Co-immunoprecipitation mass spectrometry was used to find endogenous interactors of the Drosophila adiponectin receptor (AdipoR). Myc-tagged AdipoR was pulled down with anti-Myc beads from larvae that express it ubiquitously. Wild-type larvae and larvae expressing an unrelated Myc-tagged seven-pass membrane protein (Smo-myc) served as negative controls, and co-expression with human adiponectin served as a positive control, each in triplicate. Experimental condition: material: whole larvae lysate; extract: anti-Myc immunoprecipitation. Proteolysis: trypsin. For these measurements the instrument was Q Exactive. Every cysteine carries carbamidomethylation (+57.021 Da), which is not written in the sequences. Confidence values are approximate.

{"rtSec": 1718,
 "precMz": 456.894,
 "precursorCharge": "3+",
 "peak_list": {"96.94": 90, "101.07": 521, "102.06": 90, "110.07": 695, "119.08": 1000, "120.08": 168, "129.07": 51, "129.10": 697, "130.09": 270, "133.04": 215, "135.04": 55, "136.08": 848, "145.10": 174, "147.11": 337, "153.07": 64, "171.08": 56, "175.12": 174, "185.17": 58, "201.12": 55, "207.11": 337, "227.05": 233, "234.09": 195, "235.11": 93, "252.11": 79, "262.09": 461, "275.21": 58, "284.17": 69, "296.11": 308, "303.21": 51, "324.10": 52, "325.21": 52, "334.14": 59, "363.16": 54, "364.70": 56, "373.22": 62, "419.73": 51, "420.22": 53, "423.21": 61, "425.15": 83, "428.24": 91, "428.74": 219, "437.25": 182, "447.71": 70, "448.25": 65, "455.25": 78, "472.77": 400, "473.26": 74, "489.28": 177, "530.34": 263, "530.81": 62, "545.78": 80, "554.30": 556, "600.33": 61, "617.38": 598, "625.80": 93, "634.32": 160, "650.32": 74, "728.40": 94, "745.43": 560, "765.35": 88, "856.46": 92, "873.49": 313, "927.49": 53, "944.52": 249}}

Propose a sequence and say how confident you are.
  TCYAQQSQVRK - 0.99

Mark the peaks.
147.11 (y1) | 303.21 (y2) | 530.34 (y4) | 617.38 (y5) | 745.43 (y6) | 373.22 (y6²⁺) | 873.49 (y7) | 437.25 (y7²⁺) | 944.52 (y8) | 472.77 (y8²⁺) | 554.30 (y9²⁺) | 634.32 (y10²⁺) | 423.21 (y10³⁺) | 262.09 (b2) | 425.15 (b3) | 129.10 (y1-H2O) | 130.09 (y1-NH3) | 728.40 (y6-NH3) | 364.70 (y6-NH3²⁺) | 856.46 (y7-NH3) | 428.24 (y7-H2O²⁺) | 428.74 (y7-NH3²⁺) | 927.49 (y8-NH3) | 545.78 (y9-NH3²⁺) | 625.80 (y10-NH3²⁺) | 234.09 (a2) | 207.11 (internal YA-CO) | 235.11 (internal YA) | 296.11 (internal CY-CO) | 324.10 (internal CY) | 363.16 (internal YAQ) | 101.07 (immonium Q) | 133.04 (immonium C(cam)) | 136.08 (immonium Y)